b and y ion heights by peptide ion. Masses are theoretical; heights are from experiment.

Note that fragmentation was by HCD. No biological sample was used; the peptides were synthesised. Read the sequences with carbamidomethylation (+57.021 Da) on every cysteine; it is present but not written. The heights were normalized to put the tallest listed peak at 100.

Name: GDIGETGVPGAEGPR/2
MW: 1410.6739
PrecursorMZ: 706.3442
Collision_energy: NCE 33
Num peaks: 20
173.056 1 b(2)
175.119 1 y(1)
272.172 1 y(2)
286.140 3 b(3)
329.193 10 y(3)
342.177 3 y(7)++
343.161 3 b(4)
458.236 2 y(4)
472.204 3 b(5)
573.251 2 b(6)
586.294 3 y(6)
630.273 3 b(7)
683.347 100 y(7)
729.341 4 b(8)
782.416 6 y(8)
839.437 26 y(9)
940.485 29 y(10)
1069.527 5 y(11)
1126.549 15 y(12)
1239.633 1 y(13)

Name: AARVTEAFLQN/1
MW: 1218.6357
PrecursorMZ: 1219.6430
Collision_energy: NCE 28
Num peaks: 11
261.119 10 y(2)
299.183 19 b(3)
374.203 5 y(3)
398.251 8 b(4)
499.299 6 b(5)
628.341 69 b(6)
699.378 13 b(7)
846.447 13 b(8)
959.531 18 b(9)
1077.569 8 y(9)
1087.589 100 b(10)

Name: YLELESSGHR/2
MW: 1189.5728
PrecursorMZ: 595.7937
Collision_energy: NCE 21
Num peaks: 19
175.119 10 y(1)
277.155 67 b(2)
312.178 3 y(2)
369.199 10 y(3)
393.199 3 y(7)++
406.197 50 b(3)
456.231 13 y(4)
457.720 55 y(8)++
514.262 28 y(9)++
519.281 18 b(4)
543.263 47 y(5)
648.324 12 b(5)
672.306 62 y(6)
735.356 4 b(6)
785.390 59 y(7)
822.388 2 b(7)
914.433 100 y(8)
1016.468 5 b(9)
1027.517 5 y(9)

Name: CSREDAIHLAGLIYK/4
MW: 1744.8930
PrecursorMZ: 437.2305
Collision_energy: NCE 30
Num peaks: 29
147.113 54 y(1)
212.134 6 y(3)++
267.110 1 b(4)++
268.676 1 y(4)++
310.176 100 y(2)
323.812 10 b(8)+++
324.624 2 b(5)++
360.142 5 b(6)++
361.506 1 b(9)+++
404.171 2 b(3)
423.260 31 y(3)
457.777 17 y(8)++
485.214 85 b(8)++
500.284 2 y(13)+++
529.295 24 y(14)+++
536.344 2 y(4)
541.756 24 b(9)++
549.837 4 y(10)++
577.275 23 b(10)++
593.366 31 y(5)
605.785 85 b(11)++
648.241 7 b(5)
662.327 10 b(12)++
664.403 49 y(6)
719.278 29 b(6)
777.487 17 y(7)
832.362 64 b(7)
914.546 5 y(8)
969.421 1 b(8)